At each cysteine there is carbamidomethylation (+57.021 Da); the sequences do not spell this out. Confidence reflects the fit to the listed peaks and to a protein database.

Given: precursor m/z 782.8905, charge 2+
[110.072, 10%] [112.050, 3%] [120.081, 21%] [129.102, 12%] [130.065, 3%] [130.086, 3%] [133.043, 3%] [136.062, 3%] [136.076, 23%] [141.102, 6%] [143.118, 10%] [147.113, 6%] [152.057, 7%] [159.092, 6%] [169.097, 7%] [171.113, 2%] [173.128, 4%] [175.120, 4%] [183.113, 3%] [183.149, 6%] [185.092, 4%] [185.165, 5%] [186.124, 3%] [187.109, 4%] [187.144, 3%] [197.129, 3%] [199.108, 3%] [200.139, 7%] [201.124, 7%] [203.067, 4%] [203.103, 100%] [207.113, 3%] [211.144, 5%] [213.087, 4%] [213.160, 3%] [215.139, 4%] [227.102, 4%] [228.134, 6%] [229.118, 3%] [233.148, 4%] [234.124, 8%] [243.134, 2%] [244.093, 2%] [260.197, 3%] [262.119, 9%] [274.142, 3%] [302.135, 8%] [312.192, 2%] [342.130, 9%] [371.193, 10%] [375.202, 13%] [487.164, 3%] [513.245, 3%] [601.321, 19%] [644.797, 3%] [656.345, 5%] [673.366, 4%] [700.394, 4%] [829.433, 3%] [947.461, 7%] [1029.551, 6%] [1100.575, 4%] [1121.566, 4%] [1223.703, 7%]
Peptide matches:
* SDVYASLEVPEDIK [0.99]
Modified residues: none | Bonds covered: 9 of 13 | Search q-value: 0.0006 | Observed mass: 1563.766 Da | Specificity: one end was not made by the enzyme
Labelled peaks:
136.08  Y immonium
601.32  y5
129.10  y1-H2O
302.14  b3
1029.55  y9
147.11  y1
1100.58  y10
700.39  y6
203.07  b2
829.43  y7
130.09  y1-NH3
260.20  y2
274.14  a3

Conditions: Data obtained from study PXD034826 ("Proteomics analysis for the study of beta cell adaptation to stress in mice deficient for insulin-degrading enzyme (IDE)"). Taxon: Mus musculus. Sample details: strain: NOD; material: pancreatic islets. The peptides come from proteins digested with trypsin. Tandem mass spectra were obtained on timsTOF. Fragment m/z values are singly charged equivalents where a charge could be assigned, and as recorded otherwise.